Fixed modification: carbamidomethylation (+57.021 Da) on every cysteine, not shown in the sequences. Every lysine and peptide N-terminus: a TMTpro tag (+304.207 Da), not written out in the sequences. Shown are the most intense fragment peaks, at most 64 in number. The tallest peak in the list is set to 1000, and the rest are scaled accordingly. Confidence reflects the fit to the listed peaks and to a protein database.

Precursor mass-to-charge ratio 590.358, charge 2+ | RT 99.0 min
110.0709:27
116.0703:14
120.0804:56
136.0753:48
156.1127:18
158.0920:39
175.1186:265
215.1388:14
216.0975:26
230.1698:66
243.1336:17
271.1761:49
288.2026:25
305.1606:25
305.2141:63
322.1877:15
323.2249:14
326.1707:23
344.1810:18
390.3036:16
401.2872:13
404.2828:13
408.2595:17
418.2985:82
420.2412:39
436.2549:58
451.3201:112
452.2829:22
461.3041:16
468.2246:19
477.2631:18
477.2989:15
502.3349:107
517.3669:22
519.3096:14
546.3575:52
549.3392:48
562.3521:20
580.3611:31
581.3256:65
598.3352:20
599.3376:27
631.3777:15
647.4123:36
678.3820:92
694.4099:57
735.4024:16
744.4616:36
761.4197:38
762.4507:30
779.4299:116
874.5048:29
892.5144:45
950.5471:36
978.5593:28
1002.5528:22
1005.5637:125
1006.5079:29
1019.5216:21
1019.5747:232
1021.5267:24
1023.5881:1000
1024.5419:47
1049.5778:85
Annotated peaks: 158.09 y1-NH3 | 175.12 y1 | 271.18 y2-NH3 | 288.20 y2 | 305.21 whole tag | 326.17 int(LET-H2O) | 344.18 int(LET) | 401.29 y3 | 408.26 a1 | 436.25 b1 | 502.33 y4 | 549.34 b2 | 631.38 y5 | 678.38 b3 | 744.46 y6 | 761.42 b4-H2O | 779.43 b4 | 874.50 b5-H2O | 892.51 b5
Shortlist:
#1 MLETILR (99%)
Theoretical neutral mass: 1178.7018 Da
Intensity explained: 29%
Backbone bonds with an ion: 6 of 6
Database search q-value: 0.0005
Source protein: CCR4-NOT transcription complex subunit 3 (Cnot3, Q8K0V4)
Location: 182-188
Taxon: Mus musculus
Observed mass: 1178.701 Da
Residues whose order the peaks leave open: none

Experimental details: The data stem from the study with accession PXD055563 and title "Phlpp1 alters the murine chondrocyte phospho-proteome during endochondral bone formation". Sample source (organism): Mus musculus. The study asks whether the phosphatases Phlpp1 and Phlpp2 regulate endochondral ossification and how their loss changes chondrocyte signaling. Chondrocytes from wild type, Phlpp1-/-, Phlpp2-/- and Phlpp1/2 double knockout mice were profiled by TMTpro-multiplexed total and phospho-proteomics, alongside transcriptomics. Conditions of this sample: material: chondrocytes; extract: total protein (unenriched); fraction: 03. The enzyme used for digestion was trypsin. What were the spectra measured on? Orbitrap Fusion Lumos.